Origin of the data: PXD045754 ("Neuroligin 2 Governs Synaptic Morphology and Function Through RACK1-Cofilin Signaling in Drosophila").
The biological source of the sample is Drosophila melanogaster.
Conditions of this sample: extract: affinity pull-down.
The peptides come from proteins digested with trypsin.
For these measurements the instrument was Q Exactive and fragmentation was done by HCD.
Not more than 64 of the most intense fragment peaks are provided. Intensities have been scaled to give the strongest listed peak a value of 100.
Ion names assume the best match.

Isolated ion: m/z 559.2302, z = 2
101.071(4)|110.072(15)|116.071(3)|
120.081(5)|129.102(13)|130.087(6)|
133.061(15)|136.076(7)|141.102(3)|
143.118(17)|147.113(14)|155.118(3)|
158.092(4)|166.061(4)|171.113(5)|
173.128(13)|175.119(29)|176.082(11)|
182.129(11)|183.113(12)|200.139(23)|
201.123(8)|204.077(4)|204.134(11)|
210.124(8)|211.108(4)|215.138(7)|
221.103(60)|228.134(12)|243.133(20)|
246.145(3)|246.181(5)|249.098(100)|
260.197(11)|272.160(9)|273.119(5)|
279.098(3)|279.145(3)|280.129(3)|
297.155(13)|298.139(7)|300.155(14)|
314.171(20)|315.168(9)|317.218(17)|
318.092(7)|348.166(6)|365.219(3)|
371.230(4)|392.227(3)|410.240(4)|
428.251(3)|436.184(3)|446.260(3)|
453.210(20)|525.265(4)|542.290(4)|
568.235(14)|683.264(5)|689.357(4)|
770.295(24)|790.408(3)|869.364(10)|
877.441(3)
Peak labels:
175.119 y1 +R
453.210 y3 +YD
568.235 y4 +D
683.264 y5 +D
770.295 y6 +S
869.364 y7 +V
249.098 b2 +[Gln->pyro-Glu]-QH
348.166 b3 +V
158.092 y1-NH3
273.119 y2-NH3
436.184 y3-NH3
221.103 a2
279.098 internal DY
318.092 internal SDD
101.071 immonium Q
110.072 immonium H
136.076 immonium Y
Rank 1: [Gln->pyro-Glu]-QHVSDDYDR, firm
Mods: cyclisation to pyroglutamate on the N-terminus
Elemental formula: C46H64N14O19
Monoisotopic mass: 1116.4472 Da
Intensity explained: 45%
Bonds covered: 6 of 8
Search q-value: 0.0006
Order not fixed by the main ion series: Q1-H2, Y7-D8